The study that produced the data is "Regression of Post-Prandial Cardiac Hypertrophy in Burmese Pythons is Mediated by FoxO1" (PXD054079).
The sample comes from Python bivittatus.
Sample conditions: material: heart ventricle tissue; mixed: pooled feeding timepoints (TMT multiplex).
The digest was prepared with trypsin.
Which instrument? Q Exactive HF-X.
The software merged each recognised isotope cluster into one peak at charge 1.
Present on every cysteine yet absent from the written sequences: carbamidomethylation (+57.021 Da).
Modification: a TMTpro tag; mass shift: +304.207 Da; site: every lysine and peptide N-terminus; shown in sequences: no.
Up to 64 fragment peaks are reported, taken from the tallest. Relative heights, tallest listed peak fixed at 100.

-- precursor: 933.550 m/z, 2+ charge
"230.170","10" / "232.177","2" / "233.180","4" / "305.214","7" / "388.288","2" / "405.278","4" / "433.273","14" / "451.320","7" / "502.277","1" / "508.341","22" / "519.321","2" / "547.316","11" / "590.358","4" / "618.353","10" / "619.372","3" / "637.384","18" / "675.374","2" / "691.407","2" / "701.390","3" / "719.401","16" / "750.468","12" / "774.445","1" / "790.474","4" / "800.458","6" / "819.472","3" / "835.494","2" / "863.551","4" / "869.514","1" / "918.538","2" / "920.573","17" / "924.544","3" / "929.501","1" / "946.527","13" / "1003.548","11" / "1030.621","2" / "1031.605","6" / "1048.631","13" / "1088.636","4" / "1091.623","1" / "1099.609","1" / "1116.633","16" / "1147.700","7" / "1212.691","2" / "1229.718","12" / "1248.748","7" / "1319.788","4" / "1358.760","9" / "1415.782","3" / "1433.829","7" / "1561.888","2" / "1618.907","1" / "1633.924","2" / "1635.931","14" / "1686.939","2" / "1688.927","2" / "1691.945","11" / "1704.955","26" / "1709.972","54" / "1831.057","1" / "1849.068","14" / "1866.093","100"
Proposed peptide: QNATVQGLIEGK [secure]
Explained intensity: 70%
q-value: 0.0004
Source protein: Titin (TTN, A0A9F5I8Y1)
Species: Python bivittatus
Peak annotations: 1866.093 -> parent; 508.341 -> y2; 637.384 -> y3; 920.573 -> y6; 719.401 -> b4; 1116.633 -> b8; 433.273 -> b1; 946.527 -> b6; 1048.631 -> y7; 1229.718 -> b9; 750.468 -> y4; 1003.548 -> b7; 547.316 -> b2; 618.353 -> b3; 1358.760 -> b10; 1248.748 -> y9; 305.214 -> whole tag; 1147.700 -> y8; 451.320 -> y1; 1433.829 -> y11; 800.458 -> b5-H2O; 1031.605 -> y7-NH3; 863.551 -> y5; 405.278 -> a1; 1088.636 -> a8; 1319.788 -> y10; 590.358 -> a3; 924.544 -> parent-H2O²⁺; 1415.782 -> b11; 701.390 -> b4-H2O; 619.372 -> y3-H2O; 1030.621 -> y7-H2O; 691.407 -> a4; 918.538 -> a6; 519.321 -> a2; 1212.691 -> b9-NH3; 1099.609 -> b8-NH3; 929.501 -> b6-NH3